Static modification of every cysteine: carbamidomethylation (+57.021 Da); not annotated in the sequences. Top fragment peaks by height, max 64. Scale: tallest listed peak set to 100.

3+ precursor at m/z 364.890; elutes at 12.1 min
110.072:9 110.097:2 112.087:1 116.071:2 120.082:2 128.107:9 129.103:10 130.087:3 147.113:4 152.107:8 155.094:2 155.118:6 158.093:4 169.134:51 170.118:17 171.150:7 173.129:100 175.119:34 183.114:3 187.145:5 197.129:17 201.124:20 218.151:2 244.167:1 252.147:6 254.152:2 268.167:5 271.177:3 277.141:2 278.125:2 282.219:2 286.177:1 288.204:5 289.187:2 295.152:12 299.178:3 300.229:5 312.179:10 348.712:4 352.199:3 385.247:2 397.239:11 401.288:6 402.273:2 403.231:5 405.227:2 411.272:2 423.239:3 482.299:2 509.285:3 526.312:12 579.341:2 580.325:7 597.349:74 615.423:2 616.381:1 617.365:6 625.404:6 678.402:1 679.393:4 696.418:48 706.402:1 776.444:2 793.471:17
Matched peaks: 110.072 is imm. H, 112.087 is imm. R-NH3, 158.093 is y1-NH3+, 169.134 is internal VP-CO, 173.129 is a2+, 175.119 is y1+, 183.114 is b2-H2O+, 197.129 is internal VP, 201.124 is b2+, 268.167 is internal PVA, 286.177 is internal AK(+86.04), 295.152 is y2-NH3+, 299.178 is y4++, 312.179 is y2+, 348.712 is y5++, 352.199 is internal K(+86.04)H, 385.247 is internal VAK(+86.04), 423.239 is internal AK(+86.04)H, 482.299 is internal PVAK(+86.04), 509.285 is y3-NH3+, 526.312 is y3+, 579.341 is y4-H2O+, 580.325 is y4-NH3+, 597.349 is y4+, 679.393 is y5-NH3+, 696.418 is y5+, 776.444 is y6-NH3+, 793.471 is y6+
Match: TVVPVAK(+86.04)HR [probable, 90%]
Elemental formula: C49H85N15O13
Backbone bonds with an ion: 7 of 8
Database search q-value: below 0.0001
Source protein: Ketimine reductase mu-crystallin (Crym, O54983)
Protein's organism: Mus musculus
Observed mass: 1091.648 Da
Stretches of unproven order: T1-V2

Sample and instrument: The sample was prepared from Mus musculus. The digestion used trypsin. Data were collected with HCD fragmentation on Q Exactive Plus.